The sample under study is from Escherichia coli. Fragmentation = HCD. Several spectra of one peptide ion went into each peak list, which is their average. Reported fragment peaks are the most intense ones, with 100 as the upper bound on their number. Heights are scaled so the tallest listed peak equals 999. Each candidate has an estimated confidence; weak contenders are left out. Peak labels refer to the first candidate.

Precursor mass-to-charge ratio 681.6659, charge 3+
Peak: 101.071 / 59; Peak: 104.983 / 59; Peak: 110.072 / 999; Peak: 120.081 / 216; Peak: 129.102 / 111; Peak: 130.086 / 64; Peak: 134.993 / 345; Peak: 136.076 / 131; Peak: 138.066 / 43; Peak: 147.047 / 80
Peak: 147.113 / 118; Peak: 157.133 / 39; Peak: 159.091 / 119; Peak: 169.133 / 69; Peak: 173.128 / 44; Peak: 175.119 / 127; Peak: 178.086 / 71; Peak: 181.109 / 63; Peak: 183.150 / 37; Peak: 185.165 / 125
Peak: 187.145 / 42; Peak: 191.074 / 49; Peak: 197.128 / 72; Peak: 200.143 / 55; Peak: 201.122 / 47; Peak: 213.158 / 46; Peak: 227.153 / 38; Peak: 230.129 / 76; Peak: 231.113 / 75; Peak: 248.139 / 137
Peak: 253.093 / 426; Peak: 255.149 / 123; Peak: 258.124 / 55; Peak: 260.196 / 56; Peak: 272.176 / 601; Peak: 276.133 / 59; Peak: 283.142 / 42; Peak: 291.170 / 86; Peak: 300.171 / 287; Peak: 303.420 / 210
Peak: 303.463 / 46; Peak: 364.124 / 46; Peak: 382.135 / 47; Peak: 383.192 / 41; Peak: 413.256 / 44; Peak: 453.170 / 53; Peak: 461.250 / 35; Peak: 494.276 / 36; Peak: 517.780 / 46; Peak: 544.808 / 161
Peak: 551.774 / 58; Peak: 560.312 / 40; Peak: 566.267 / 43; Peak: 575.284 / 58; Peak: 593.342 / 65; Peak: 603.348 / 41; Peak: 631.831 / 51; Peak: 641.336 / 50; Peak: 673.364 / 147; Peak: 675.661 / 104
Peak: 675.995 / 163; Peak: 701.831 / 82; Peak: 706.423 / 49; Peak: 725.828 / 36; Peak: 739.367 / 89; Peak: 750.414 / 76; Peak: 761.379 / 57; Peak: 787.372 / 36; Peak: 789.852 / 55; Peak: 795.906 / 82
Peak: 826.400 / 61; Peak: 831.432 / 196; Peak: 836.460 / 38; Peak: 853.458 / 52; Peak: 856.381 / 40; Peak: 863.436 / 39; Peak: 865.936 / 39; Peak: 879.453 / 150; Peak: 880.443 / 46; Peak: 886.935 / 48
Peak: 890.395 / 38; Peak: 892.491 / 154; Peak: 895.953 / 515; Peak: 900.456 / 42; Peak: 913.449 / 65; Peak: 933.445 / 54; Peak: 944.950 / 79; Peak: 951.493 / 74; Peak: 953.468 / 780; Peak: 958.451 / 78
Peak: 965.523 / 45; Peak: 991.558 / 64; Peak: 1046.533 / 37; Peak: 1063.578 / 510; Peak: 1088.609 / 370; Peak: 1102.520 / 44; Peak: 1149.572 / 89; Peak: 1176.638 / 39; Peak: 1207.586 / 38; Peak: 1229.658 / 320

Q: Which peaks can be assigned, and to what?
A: 110.072: H immonium, 120.081: F immonium, 175.119: y1, 253.093: b2, 364.124: b3-H2O, 382.135: b3, 453.170: b4, 494.276: y4, 566.267: b5, 641.336: y5, 675.661: precursor-H2O^3+, 675.995: precursor-NH3^3+, 701.831: b12^2+, 739.367: y12^2+, 795.906: y13^2+, 831.432: y14^2+, 886.935: y15-H2O^2+, 895.953: y15^2+, 913.449: y8, 944.950: y16-NH3^2+, 953.468: y16^2+, 1207.586: y10

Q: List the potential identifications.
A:
#1 HDEALNRFFSNAFTFAR: 0.99

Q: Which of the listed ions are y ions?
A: y1, y4, y5, y8, y10, y12, y13, y14, y15 and y16.

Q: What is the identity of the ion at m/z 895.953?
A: The identity of the m/z 895.953 peak is y15^2+: the last 15 residues (EALNRFFSNAFTFAR), charge 2+.

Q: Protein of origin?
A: tRNA 5-methylaminomethyl-2-thiouridine biosynthesis bifunctional protein MnmC (mnmC, P77182), residues 318 to 334.

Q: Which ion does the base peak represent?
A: m/z: 110.072 | Ion: H immonium | Description: the immonium ion of histidine